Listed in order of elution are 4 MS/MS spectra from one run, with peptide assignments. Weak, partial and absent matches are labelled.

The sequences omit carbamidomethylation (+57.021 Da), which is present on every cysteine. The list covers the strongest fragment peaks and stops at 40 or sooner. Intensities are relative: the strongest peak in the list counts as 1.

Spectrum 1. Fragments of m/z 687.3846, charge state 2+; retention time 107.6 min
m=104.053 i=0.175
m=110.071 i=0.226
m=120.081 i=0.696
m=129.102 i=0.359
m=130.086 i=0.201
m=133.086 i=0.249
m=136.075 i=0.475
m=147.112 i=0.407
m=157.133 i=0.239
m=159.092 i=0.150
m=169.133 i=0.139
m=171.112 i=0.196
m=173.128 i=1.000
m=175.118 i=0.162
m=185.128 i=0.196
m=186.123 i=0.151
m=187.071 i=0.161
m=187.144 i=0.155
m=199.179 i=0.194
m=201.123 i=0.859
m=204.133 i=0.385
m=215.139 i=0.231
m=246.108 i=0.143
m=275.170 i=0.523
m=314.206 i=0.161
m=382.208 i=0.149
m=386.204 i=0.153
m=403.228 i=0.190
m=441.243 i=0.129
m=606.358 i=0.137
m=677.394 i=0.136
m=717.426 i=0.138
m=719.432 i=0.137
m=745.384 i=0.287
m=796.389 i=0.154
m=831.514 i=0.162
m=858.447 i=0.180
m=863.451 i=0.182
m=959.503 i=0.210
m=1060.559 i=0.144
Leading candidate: SLLTTIQN[+0.9840]VQAGK
Confidence in the match: 0.55
Alternatives: SLLTTIQ[+0.9840]NVQAGK - 0.40
The site of the modification is ambiguous.
Measured neutral mass: 1372.755 Da
Fragment annotation, assuming the first: y1 147.112; y2 204.133; y3 275.170; y4 403.228; y7 745.384; y9 959.503; y10 1060.559; b2 201.123; b3 314.206; y1-18 129.102; y1-17 130.086; y2-18 186.123; y4-17 386.204; a2 173.128; int(LT-28) 187.144; int(LT) 215.139

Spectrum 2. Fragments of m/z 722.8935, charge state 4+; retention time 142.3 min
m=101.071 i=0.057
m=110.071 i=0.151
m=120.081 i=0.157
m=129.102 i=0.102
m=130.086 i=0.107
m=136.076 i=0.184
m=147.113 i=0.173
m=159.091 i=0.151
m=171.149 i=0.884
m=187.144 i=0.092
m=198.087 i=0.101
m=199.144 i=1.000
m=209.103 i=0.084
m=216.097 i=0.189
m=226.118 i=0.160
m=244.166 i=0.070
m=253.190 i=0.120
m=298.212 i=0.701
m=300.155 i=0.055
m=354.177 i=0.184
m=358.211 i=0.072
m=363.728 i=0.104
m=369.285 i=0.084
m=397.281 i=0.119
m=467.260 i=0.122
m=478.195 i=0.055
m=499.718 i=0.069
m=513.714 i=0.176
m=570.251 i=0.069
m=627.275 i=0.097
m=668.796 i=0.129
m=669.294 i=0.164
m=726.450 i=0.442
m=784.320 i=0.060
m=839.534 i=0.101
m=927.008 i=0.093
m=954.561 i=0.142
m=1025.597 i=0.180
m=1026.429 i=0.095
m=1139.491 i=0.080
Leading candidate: VVVVPADDRNN[+0.9840]GNAINTLADLPQQLIK
Confidence in the match: 0.45
Alternatives: VVVVPADDRNNGNAINTLADLPQQLIK selected as M+1 - 0.15; VVVVPADDRNNGN[+0.9840]AINTLADLPQQLIK - 0.10; VVVVPADDRNNGNAIN[+0.9840]TLADLPQQLIK - 0.10
Deamidation and a 13C precursor both add about 1 Da.
Measured neutral mass: 2887.545 Da
Fragment annotation, assuming the first: y1 147.113; y3^2 187.144; y6 726.450; y6^2 363.728; y7 839.534; y8 954.561; y9 1025.597; b2 199.144; b3 298.212; b4 397.281; y1-18 129.102; y1-17 130.086; b9-18^2 467.260; a2 171.149; a4 369.285; int(NT-18) 198.087; int(NT) 216.097; int(PQ) 226.118; int(LAD) 300.155; int(PQQ) 354.177; int(PADDRN) 669.294; imm. Q 101.071

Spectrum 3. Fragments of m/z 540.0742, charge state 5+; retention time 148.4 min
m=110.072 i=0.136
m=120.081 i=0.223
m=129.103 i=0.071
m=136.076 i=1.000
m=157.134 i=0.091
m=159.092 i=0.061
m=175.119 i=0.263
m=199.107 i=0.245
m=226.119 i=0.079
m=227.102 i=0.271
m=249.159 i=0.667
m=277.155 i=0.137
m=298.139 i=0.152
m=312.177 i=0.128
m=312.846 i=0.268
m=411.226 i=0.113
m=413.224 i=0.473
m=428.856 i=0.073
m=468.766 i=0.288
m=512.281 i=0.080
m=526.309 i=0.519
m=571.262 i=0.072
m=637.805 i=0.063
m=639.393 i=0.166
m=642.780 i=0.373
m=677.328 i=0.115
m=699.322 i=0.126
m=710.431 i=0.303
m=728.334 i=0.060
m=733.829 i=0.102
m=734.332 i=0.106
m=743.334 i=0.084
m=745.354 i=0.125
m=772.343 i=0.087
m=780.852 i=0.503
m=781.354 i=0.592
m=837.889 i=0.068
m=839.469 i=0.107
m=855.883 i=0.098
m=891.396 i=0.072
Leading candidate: YLPQLLEHIENGDLSPEAIITHR, carrying a potassium ion in place of a proton (+37.956 Da) at an undetermined site
Confidence in the match: 0.90
Measured neutral mass: 2695.335 Da
Fragment annotation: y1 175.119; y2 312.177; y3 413.224; y4 526.309; y5 639.393; y6 710.431; y7 839.469; y8^2 468.766; y8^3 312.846; y9^2 512.281; b2 277.155; b10^2 637.805; b13^2 780.852; b13-17^2 772.343; a2 249.159; int(PE-28) 199.107; int(PQ) 226.119; int(PE) 227.102; int(PEA) 298.139; int(PEAI) 411.226; imm. H 110.072; imm. Y 136.076; b13^2 isotope 781.354

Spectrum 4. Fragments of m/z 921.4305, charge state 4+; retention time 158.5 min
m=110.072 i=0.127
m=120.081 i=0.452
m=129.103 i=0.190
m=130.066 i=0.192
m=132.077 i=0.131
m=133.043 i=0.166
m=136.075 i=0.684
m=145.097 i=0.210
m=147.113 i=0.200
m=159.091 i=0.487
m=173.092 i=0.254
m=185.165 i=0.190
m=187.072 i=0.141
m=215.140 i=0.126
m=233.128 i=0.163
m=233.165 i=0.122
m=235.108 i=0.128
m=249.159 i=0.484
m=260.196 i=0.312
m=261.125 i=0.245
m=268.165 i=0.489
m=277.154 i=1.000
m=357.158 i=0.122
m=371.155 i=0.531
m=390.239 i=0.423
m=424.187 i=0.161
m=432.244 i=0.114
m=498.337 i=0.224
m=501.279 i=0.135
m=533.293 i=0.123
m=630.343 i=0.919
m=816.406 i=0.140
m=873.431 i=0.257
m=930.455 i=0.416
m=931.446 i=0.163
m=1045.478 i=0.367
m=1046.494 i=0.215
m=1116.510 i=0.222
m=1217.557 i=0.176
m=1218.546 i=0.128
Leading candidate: ATIFNQAAQVWNHTFYWNCLTAN[+0.9840]GGGEPTGDLK
Confidence in the match: 0.90
Elemental formula: C165H236N44O51S; Bond coverage: 12 of 32; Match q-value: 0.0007; Measured neutral mass: 3681.693 Da
Fragment annotation: y1 147.113; y2 260.196; y4 432.244; y5 533.293; y6 630.343; y8 816.406; y9 873.431; y10 930.455; y11 1045.478; y12 1116.510; y13 1217.557; b2 173.092; y1-18 129.103; y22-17^2 1218.546; b3-18 268.165; a2 145.097; int(AN[+0.9840]) 187.072; int(TI) 215.140; int(PTGD) 371.155; imm. H 110.072; imm. F 120.081; imm. C(cam) 133.043; imm. Y 136.075; imm. W 159.091

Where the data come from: The sample was digested using trypsin. Setup: Q Exactive, HCD.